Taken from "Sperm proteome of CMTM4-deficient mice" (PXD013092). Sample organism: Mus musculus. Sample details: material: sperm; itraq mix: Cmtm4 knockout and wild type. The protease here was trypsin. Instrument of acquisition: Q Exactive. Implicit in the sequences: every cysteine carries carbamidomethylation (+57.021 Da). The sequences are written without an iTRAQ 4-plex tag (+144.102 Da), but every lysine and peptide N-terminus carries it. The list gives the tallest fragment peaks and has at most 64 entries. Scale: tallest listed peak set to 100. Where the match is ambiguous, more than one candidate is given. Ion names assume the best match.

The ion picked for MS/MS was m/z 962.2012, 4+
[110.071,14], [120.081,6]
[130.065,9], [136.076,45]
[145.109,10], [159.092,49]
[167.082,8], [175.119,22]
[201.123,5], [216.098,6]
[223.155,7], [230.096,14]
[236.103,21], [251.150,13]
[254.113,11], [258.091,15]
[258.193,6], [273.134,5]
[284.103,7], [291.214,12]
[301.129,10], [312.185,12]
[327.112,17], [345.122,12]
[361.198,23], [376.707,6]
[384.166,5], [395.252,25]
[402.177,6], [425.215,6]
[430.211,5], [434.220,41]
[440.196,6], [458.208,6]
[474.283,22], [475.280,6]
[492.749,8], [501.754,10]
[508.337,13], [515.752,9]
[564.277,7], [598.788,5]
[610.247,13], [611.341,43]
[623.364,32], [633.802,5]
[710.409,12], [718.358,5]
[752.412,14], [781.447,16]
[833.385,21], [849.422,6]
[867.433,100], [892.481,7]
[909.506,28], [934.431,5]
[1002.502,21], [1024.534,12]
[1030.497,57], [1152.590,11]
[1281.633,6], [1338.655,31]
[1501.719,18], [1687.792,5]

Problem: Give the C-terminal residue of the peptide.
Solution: Residue: arginine (R).

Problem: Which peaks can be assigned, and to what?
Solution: 175.119: y1+ +R, 361.198: y2+ +W, 474.283: y3+ +L, 611.341: y4+ +H, 710.409: y5+ +V, 781.447: y6+ +A, 909.506: y7+ +Q, 1024.534: y8+ +D, 1152.590: y9+ +Q, 1281.633: y10+ +E, 1338.655: y11+ +G, 1501.719: y12+ +Y, 1687.792: y13+ +W, 258.193: b1+ +L, 395.252: b2+ +H, 508.337: b3+ +L, 623.364: b4+ +D, 312.185: b4++, 752.412: b5+ +E, 376.707: b5++, 867.433: b6+ +D, 434.220: b6++, 1030.497: b7+ +Y, 515.752: b7++, 564.277: b8++ +P, 892.481: y7-NH3+, 849.422: b6-H2O+, 425.215: b6-H2O++, 1002.502: a7+, 201.123: int SL, 216.098: int NT, 223.155: int HL-CO, 230.096: int PC-CO, 251.150: int HL, 258.091: int PC, 273.134: int NW-CO, 301.129: int NW, 327.112: int PCS-H2O, 345.122: int PCS, 384.166: int WNT-H2O, 402.177: int WNT, 458.208: int PCSL, 110.071: H immonium, 136.076: Y immonium, 159.092: W immonium, 145.109: tag ion

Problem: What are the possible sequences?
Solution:
1) LHLDEDYPCSLVGNWNTWYGEQDQAVHLWR: 0.99